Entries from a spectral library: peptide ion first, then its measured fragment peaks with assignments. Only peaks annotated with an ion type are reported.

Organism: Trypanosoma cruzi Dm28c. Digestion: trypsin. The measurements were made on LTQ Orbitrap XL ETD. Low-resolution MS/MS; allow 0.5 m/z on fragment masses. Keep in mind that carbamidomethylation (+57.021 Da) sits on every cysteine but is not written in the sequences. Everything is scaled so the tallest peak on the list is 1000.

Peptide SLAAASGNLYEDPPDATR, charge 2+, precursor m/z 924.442
(347.16,34) "y3"
(559.28,31) "y5"
(638.39,45) "y6-H2O"
(655.25,39) "b8-NH3"
(656.34,1000) "y6"
(657.34,332) "y6 isotope"
(767.42,59) "b9-H2O"
(768.42,59) "b9-NH3"
(769.41,33) "b9-NH3 isotope"
(771.25,164) "y7"
(772.39,39) "y7 isotope"
(785.43,94) "b9"
(786.55,44) "b9 isotope"
(931.49,33) "b10-NH3"
(1059.53,38) "b11-H2O"
(1063.43,214) "y9"
(1064.51,135) "y9 isotope"
(1077.51,47) "b11"
(1078.57,33) "b11 isotope"
(1174.65,20) "b12-H2O"
(1175.57,39) "b12-NH3"
(1176.50,60) "y10"
(1177.48,34) "y10 isotope"
(1192.51,275) "b12"
(1193.47,204) "b12 isotope"
(1290.63,24) "y11"
(1291.69,14) "y11 isotope"
(1347.61,42) "y12"
(1348.57,33) "y12 isotope"
(1434.62,65) "y13"
(1435.67,67) "y13 isotope"
Estimated confidence: 99%

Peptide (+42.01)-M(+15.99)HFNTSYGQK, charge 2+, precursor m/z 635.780
(327.15,88) "b2"
(332.16,53) "y3"
(446.23,74) "a3"
(474.18,69) "b3"
(495.28,39) "y4"
(541.43,1000) "y9^2"
(582.41,113) "y5"
(583.44,43) "y5 isotope"
(588.27,49) "b4"
(683.35,95) "y6"
(684.33,41) "y6 isotope"
(797.39,317) "y7"
(798.41,121) "y7 isotope"
(921.33,43) "b7-H2O"
(944.40,321) "y8"
(945.45,119) "y8 isotope"
(1081.52,93) "y9"
(1082.61,38) "y9 isotope"
(1124.49,33) "b9"
Estimated confidence: 99%

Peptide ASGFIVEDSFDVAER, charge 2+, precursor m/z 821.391
(304.15,49) "y2"
(335.16,84) "a4"
(363.21,79) "b4"
(375.19,155) "y3"
(448.28,120) "a5"
(458.33,106) "b5-H2O"
(474.32,116) "y4"
(476.26,197) "b5"
(477.23,58) "b5 isotope"
(547.36,63) "a6"
(557.36,96) "b6-H2O"
(575.39,148) "b6"
(589.30,200) "y5"
(686.50,76) "b7-H2O"
(704.42,77) "b7"
(705.52,41) "b7 isotope"
(736.49,276) "y6"
(737.49,54) "y6 isotope"
(823.54,36) "y7"
(906.49,63) "b9"
(938.44,685) "y8"
(939.45,177) "y8 isotope"
(1049.50,77) "y9-H2O"
(1067.46,1000) "y9"
(1068.46,363) "y9 isotope"
(1148.53,50) "y10-H2O"
(1166.53,828) "y10"
(1167.48,468) "y10 isotope"
(1261.68,35) "y11-H2O"
(1267.60,78) "b12"
(1268.62,67) "b12 isotope"
(1279.63,289) "y11"
(1280.66,153) "y11 isotope"
Estimated confidence: 99%

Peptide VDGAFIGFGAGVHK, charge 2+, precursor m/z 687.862
(440.30,75) "y4"
(490.25,89) "b5"
(516.95,86) "y10^2"
(568.32,167) "y6"
(569.36,76) "y6 isotope"
(580.94,236) "y12^2"
(603.38,60) "b6"
(638.54,97) "y13^2"
(642.39,90) "b7-H2O"
(715.45,163) "y7"
(754.45,68) "y8-H2O"
(772.42,1000) "y8"
(773.42,325) "y8 isotope"
(885.48,300) "y9"
(1032.50,203) "y10"
(1033.46,126) "y10 isotope"
Estimated confidence: 99%

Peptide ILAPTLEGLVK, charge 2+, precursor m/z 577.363
(199.10,151) "a2"
(227.08,387) "b2"
(298.15,229) "b3"
(428.82,420) "y8^2"
(464.35,663) "y9^2"
(545.43,137) "y5"
(738.39,63) "b7"
(759.42,101) "y7"
(856.46,1000) "y8"
(857.42,372) "y8 isotope"
(927.52,889) "y9"
(928.48,346) "y9 isotope"
Estimated confidence: 99%

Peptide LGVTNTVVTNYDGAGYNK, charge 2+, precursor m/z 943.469
(481.37,84) "y4"
(569.36,81) "b6-NH3"
(609.42,260) "y6"
(610.46,63) "y6 isotope"
(667.29,135) "b7-H2O"
(668.40,230) "b7-NH3"
(724.31,164) "y7"
(725.41,72) "y7 isotope"
(870.36,62) "y8-NH3"
(1001.40,309) "y9"
(1002.43,128) "y9 isotope"
(1084.57,73) "y10-H2O"
(1102.49,927) "y10"
(1103.52,598) "y10 isotope"
(1184.51,85) "y11-NH3"
(1201.53,1000) "y11"
(1202.53,465) "y11 isotope"
(1300.63,234) "y12"
(1301.62,145) "y12 isotope"
(1401.79,67) "y13"
(1405.67,78) "b14"
(1515.68,101) "y14"
(1516.69,85) "y14 isotope"
(1625.80,64) "b16"
Estimated confidence: 99%